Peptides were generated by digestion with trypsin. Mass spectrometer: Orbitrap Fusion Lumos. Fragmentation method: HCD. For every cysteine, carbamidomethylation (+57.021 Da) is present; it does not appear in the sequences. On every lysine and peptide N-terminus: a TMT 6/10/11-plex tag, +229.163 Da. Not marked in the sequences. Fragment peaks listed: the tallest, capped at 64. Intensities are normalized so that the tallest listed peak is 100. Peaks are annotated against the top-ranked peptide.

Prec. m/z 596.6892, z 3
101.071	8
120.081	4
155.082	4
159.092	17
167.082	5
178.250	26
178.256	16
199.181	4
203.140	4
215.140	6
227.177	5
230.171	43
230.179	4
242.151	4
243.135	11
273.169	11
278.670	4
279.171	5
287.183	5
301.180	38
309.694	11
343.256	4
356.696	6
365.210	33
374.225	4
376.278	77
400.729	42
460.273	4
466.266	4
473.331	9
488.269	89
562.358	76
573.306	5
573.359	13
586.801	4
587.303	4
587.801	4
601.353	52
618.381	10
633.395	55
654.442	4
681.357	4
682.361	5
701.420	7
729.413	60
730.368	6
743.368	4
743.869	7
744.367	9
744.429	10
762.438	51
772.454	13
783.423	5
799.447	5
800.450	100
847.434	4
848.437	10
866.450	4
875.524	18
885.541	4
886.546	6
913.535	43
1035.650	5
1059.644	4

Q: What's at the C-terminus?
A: Lysine (K).

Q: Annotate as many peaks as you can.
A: 800.45: b6, 488.27: b3, 376.28: y1, 562.36: y2, 729.41: b5, 633.40: y3, 601.35: b4, 762.44: y4, 230.17: tag ion, 913.54: b7, 875.52: y5, 159.09: imm W, 772.45: a6, 573.36: a4, 273.17: y2-NH3++, 243.14: internal IE, 744.43: y4-H2O, 101.07: imm Q, 701.42: a5, 215.14: internal IE-CO, 783.42: b6-NH3, 227.18: internal LI, 242.15: internal LQ, 199.18: internal LI-CO, 460.27: a3, 885.54: a7, 1059.64: y7, 374.23: b2

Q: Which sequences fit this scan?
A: GSNLQALIEAWK, 99%